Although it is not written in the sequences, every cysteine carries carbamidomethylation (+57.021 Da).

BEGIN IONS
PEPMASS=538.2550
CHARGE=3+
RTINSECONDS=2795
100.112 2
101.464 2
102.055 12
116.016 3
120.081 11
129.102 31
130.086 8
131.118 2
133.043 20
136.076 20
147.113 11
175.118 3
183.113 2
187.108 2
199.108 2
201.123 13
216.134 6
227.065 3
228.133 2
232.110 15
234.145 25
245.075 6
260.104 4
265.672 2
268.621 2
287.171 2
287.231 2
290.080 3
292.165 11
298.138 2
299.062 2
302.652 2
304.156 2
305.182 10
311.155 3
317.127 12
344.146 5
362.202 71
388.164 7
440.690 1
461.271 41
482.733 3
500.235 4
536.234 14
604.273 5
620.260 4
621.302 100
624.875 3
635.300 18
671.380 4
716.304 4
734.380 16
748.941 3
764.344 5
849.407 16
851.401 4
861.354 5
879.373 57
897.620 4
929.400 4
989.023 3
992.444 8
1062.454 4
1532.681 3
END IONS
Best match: YKEDVEDICVGASK - high
Elemental formula: C68H109N17O26S
Precursor error: -1.2 ppm
Intensity explained: 81%
Bonds covered: 11 of 13
Source protein: Male fertility factor kl3 (kl-3, A8Y5B7)
Protein positions: 1499-1512
Organism: Drosophila melanogaster
Precursor neutral mass: 1611.743 Da
Order taken from the database: Y1-K2, E3-D4
Fragment assignments: 621.302: y6+ | 362.202: y4+ | 879.373: b7+ | 461.271: y5+ | 129.102: y1-H2O+ | 234.145: y2+ | 136.076: Y immonium | 133.043: C(cam) immonium | 635.300: b5+ | 849.407: y8+ | 734.380: y7+ | 536.234: b4+ | 317.127: internal CVG | 102.055: E immonium | 292.165: b2+ | 147.113: y1+ | 305.182: y3+ | 130.086: y1-NH3+ | 388.164: internal CVGA | 245.075: internal ED | 216.134: y2-H2O+ | 604.273: y6-NH3+ | 861.354: b7-H2O+ | 764.344: b6+ | 344.146: internal EDV | 260.104: b4-NH3++ | 311.155: y6++ | 227.065: internal ED-H2O | 287.171: y3-H2O+ | 228.133: internal VGA | 268.621: b4++

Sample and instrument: Organism(s): Drosophila melanogaster. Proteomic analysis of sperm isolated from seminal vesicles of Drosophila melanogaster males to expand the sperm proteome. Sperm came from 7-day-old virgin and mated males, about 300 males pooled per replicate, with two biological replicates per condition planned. The peptides come from proteins digested with trypsin. Instrument of acquisition: Q Exactive.